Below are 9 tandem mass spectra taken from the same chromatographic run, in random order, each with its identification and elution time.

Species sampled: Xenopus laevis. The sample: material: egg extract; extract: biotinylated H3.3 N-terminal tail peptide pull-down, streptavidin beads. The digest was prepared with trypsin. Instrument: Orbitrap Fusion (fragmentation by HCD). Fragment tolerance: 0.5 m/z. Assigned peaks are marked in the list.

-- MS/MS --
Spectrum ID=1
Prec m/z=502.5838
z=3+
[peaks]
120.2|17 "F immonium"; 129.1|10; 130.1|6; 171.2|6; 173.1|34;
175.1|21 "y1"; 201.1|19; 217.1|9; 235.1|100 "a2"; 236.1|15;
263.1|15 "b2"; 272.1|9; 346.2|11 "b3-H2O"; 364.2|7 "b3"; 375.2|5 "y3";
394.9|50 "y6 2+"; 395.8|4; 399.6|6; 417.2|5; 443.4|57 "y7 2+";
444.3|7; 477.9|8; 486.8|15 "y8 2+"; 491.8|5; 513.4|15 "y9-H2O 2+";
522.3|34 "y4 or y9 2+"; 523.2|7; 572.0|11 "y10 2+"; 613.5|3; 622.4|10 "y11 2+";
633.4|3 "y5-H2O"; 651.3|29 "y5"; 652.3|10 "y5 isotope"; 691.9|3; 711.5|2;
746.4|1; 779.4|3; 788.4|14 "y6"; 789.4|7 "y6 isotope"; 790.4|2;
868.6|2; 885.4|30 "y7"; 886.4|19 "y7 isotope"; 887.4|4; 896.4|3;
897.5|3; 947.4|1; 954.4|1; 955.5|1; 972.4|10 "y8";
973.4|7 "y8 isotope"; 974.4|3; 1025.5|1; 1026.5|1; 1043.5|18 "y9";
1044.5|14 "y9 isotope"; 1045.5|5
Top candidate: DFTVASPHEFVTR
Match confidence: firm
Recorded at 47.1 min

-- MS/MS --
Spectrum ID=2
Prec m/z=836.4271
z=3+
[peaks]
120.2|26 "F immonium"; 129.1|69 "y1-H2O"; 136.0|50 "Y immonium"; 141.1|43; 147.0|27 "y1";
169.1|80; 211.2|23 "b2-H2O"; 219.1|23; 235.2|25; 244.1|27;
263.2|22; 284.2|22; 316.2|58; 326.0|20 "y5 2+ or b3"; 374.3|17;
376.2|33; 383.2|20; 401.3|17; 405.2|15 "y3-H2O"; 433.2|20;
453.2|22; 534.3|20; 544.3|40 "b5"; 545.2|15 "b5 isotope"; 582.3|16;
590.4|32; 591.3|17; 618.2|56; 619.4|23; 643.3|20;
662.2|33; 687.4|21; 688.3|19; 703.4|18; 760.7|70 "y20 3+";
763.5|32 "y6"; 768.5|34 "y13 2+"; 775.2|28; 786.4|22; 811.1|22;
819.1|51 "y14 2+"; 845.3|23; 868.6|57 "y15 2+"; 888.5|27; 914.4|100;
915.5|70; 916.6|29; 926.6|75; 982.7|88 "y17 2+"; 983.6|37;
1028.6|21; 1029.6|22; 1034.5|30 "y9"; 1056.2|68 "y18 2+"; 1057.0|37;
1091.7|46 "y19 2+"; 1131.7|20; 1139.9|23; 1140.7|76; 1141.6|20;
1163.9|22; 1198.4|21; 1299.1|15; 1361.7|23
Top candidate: [+42.0106]-SVPAFIDVTEEDQAAELRAYLK
Match confidence: firm
Recorded at 110.6 min

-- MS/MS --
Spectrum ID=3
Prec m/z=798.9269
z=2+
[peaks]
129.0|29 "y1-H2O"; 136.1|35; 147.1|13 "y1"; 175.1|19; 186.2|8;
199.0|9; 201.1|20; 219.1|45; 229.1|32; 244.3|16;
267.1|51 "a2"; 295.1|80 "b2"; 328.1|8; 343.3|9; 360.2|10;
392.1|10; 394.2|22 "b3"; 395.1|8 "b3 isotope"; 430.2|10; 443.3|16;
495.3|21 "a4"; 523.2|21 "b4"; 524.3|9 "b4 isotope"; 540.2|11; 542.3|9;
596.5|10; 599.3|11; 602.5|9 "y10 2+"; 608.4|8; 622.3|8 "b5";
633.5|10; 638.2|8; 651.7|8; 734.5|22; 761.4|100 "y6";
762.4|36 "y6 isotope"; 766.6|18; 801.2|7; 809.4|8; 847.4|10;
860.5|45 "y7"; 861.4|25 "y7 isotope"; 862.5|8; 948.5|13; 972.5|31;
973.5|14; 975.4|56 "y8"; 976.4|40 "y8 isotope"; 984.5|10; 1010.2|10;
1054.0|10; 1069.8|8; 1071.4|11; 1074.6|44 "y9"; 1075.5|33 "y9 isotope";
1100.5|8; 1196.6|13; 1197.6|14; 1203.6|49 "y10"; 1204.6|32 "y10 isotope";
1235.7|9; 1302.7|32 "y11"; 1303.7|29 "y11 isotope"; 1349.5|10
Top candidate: YMVEVDVPFLTRK
Match confidence: firm
Recorded at 73.2 min

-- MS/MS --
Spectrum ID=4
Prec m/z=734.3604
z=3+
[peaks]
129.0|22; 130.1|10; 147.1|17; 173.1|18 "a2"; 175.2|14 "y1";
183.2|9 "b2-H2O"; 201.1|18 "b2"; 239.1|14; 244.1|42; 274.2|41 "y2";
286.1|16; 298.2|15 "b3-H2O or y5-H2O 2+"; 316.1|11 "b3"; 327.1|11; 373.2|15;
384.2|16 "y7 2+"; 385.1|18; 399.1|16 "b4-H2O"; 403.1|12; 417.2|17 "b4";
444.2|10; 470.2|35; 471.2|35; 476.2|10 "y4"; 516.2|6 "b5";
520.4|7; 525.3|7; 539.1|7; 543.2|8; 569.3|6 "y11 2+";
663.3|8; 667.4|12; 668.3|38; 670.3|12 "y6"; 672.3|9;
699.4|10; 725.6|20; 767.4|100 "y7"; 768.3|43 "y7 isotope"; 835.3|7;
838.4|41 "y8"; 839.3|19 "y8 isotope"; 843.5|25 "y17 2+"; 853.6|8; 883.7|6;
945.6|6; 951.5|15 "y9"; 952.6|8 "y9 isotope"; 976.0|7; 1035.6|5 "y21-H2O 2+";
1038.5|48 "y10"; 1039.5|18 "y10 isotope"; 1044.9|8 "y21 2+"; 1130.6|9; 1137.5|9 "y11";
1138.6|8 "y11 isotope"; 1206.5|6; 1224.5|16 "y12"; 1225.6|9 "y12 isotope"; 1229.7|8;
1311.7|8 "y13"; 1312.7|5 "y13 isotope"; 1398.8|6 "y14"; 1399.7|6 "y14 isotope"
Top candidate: ISDTVSAESSSVSLAPGHSDVR
Match confidence: firm
Recorded at 35.5 min

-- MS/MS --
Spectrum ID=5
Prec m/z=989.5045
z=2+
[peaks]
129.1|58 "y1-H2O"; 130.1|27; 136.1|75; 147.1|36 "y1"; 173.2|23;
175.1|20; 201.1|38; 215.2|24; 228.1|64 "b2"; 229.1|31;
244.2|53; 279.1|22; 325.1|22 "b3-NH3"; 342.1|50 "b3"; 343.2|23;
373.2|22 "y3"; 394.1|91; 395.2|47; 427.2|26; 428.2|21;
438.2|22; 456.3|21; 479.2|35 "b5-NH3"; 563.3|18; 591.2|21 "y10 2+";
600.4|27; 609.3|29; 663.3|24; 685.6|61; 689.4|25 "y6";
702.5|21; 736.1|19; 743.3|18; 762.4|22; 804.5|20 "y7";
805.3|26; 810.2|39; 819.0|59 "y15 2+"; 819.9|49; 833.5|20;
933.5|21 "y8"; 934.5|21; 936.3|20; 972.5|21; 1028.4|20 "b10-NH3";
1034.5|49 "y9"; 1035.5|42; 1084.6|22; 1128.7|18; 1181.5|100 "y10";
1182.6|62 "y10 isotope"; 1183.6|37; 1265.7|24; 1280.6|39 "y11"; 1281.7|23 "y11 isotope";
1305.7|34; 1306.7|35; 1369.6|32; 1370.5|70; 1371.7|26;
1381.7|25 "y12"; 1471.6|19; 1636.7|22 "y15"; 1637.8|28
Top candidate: LNNPGTTVFTEDCNVLLK
Match confidence: firm
Recorded at 81.2 min

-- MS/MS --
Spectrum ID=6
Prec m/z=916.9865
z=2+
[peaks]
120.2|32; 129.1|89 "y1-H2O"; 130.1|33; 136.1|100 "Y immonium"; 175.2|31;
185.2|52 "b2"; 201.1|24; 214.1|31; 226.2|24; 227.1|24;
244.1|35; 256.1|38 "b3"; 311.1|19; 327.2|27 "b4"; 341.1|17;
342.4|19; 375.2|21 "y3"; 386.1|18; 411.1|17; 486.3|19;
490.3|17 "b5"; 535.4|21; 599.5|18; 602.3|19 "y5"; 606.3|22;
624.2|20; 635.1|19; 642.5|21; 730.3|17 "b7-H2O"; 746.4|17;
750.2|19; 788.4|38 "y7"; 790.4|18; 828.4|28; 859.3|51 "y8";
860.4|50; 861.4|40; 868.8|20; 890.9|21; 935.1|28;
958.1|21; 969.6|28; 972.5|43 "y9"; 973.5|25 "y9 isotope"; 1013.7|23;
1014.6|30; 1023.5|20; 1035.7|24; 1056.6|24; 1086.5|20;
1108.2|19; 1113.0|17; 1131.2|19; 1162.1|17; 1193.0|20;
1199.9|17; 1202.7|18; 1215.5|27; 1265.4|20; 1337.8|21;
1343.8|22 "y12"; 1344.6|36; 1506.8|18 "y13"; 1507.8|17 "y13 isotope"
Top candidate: IAAAYEEILAADNLDIK
Match confidence: firm
Recorded at 86.2 min

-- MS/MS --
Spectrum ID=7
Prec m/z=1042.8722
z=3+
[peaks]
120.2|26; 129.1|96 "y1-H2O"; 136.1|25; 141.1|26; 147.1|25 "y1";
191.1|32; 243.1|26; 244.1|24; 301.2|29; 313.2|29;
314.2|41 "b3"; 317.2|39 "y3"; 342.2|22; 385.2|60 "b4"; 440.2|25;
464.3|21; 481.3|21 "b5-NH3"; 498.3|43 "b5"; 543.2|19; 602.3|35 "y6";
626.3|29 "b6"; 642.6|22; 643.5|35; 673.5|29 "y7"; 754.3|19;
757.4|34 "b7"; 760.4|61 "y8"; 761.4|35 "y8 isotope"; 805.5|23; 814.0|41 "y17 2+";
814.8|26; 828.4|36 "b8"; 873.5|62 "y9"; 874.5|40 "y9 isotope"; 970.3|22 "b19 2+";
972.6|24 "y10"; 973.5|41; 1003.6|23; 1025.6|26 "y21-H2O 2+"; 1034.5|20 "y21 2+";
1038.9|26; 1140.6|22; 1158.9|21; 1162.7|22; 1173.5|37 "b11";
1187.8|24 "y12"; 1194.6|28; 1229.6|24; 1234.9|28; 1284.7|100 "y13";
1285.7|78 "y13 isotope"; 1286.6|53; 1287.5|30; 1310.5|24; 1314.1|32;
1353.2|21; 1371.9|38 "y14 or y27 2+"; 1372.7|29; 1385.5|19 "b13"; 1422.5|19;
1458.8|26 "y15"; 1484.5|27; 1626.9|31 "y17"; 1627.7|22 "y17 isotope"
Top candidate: ANQAIQMACQNLVDPASSPSQVLSAATIVAK
Match confidence: firm
Recorded at 102.7 min

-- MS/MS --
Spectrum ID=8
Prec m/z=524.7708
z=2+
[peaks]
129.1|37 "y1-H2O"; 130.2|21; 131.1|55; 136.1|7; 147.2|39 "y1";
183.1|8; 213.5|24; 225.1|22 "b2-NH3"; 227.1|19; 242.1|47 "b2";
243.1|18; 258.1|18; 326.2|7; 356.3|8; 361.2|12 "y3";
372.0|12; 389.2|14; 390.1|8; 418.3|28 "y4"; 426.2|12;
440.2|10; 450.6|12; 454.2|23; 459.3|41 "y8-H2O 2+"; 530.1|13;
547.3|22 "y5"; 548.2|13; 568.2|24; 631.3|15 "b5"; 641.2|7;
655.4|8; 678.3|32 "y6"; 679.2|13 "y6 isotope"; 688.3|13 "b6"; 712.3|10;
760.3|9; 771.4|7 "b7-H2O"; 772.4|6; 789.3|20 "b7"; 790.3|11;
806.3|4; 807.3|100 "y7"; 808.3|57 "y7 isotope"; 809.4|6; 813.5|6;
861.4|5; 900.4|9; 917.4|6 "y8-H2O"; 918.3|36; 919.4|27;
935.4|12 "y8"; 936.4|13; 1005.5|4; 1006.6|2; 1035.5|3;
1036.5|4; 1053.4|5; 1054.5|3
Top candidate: LQEMEGTIK
Match confidence: firm
Recorded at 15.5 min

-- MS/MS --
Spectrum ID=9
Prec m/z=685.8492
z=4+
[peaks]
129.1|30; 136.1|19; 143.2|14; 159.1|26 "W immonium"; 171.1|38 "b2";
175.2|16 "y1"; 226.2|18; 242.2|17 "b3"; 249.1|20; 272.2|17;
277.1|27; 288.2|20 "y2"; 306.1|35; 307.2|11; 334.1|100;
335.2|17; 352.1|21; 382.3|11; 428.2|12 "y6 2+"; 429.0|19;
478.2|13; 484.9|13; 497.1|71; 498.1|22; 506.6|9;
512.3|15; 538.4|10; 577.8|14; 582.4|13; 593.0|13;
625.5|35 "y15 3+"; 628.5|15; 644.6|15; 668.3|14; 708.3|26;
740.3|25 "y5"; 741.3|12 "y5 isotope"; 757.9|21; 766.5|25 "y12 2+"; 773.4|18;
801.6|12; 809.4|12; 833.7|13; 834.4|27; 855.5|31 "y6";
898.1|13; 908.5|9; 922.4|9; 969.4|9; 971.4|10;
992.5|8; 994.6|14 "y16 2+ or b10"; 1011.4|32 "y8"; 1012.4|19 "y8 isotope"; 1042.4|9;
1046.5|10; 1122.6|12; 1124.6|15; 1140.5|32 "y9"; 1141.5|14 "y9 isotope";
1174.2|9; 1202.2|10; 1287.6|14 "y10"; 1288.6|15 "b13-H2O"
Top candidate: IGAPGVEEIKTNPFFEGVDWEHIR
Match confidence: firm
Recorded at 82.2 min